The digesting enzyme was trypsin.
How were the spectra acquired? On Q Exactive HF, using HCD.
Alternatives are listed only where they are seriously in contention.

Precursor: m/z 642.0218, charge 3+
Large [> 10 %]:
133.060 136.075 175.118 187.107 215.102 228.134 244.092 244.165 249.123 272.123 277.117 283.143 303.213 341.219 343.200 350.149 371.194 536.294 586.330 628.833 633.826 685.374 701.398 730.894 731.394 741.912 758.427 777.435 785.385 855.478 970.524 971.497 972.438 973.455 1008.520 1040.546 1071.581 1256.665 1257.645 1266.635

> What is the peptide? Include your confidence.
DVGVAIIGQTGDLVPADKR 0.99

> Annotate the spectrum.
y5 = 586.330; a2 = 187.107; y13++ = 685.374; b3 = 272.123; y2 = 303.213; y15++ = 777.435; y10 = 1071.581; b2 = 215.102; y12 = 1256.665; y9 = 970.524; y12++ = 628.833; y17++ = 855.478; internal GVA = 228.134; y14++ = 741.912; y10++ = 536.294; internal GVAI = 341.219; y6++ = 343.200; b4 = 371.194; y1 = 175.118

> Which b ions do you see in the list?
b2, b3 and b4.

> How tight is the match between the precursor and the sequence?
theoretical_mz=642.0215; error=+0.5 ppm.

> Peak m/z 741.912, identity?
Identity of m/z 741.912: y14++ - the last 14 residues (IIGQTGDLVPADKR), charge 2+.